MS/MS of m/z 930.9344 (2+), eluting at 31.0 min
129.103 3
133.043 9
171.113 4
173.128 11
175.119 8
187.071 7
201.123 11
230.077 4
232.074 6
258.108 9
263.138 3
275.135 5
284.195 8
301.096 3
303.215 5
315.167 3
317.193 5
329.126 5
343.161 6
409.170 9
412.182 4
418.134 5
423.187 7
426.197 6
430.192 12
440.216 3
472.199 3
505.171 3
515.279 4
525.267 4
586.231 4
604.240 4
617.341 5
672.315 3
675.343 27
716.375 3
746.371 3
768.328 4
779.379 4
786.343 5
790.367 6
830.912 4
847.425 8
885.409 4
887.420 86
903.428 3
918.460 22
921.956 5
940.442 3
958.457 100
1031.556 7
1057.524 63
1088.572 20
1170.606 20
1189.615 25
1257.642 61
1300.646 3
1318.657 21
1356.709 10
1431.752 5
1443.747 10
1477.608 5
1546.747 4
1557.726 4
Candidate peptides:
1) GEAC[+57.0215]SVSLVAPDTGAEAAR [0.90]
Molecular formula: C75H125N23O30S
Precursor error: -7.6 ppm
Matched intensity: 68%
Cleavages seen: 13 of 18
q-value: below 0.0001
From protein: NECAP PHear domain-containing protein (QR46_1188, A0A132NXN0)
Taxon: Giardia duodenalis
Stretches of unproven order: G1-E2, T13-E16
Peak annotations: {"133.043": "imm. C(cam)", "171.113": "internal-VA", "173.128": "internal-SL-CO", "175.119": "y1", "187.071": "b2", "201.123": "internal-SL", "232.074": "internal-AC[+57.0215]", "258.108": "b3", "284.195": "internal-LVA", "317.193": "y3", "343.161": "internal-AEAA", "418.134": "b4", "505.171": "b5", "586.231": "b6-H2O", "604.240": "b6", "675.343": "y7", "786.343": "b8-H2O", "790.367": "y8", "885.409": "b9-H2O", "887.420": "y9", "903.428": "b9", "940.442": "y10-H2O", "958.457": "y10", "1057.524": "y11", "1170.606": "y12", "1257.642": "y13", "1356.709": "y14", "1443.747": "y15"}

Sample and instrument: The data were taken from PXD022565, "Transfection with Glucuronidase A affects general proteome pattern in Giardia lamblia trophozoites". The biological material was derived from Giardia duodenalis assemblage B. Trophozoite pellets lysed in 8 M urea, reduced, alkylated, acetone precipitated, trypsin digested; 500 ng injected in triplicate on EASY-nLC 1000 C18 60 min gradient, Q Exactive HF, top-15 data-dependent acquisition. Experimental condition: strain: WBC6; material: trophozoites; genotype: wild type (untransfected); medium: modified TYI-S-33. The enzyme used for digestion was trypsin. Mass spectrometer: Q Exactive HF. Fragmentation method: HCD.